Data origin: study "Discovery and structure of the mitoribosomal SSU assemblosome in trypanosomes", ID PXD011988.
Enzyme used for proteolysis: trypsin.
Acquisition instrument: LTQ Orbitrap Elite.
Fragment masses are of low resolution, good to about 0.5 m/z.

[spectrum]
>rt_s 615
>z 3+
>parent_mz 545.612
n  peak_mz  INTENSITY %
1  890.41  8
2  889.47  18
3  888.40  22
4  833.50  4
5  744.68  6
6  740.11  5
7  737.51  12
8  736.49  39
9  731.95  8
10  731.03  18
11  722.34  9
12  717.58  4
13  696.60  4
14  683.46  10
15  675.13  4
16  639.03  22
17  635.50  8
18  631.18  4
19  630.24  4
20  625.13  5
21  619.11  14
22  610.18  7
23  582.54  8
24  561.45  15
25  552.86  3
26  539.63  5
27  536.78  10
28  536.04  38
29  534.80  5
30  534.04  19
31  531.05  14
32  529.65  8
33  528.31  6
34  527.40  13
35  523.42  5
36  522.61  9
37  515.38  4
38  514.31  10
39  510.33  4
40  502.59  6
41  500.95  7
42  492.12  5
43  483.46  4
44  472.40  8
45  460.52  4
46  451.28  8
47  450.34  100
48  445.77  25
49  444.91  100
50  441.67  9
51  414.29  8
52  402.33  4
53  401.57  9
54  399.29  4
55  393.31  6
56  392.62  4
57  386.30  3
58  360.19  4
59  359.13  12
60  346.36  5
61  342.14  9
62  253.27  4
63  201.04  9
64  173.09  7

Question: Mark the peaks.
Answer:
ion	m/z
y3	359.13
y4	472.40
y5	635.50
y6	736.49
y8^2	483.46
y9^2	561.45
y10^2	619.11
y11^2	683.46
b3	399.29
b4	514.31
b7^2	450.34
b8^2	500.95
b9^2	582.54
b10^2	639.03
b12^2	731.03
y3-NH3	342.14
b2-NH3	253.27
y3 M+1	360.19
b4 M+1	515.38
y6 M+1	737.51

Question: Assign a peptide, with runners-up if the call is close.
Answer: LREDRNDTYLPSR
Certainty: confident, 99%

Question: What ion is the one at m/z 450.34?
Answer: m/z: 450.34 | Ion: b7^2 | Description: the first 7 residues (LREDRND), charge 2+

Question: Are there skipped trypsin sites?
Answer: Cleavage was missed after R2 and R5, for a total of 2.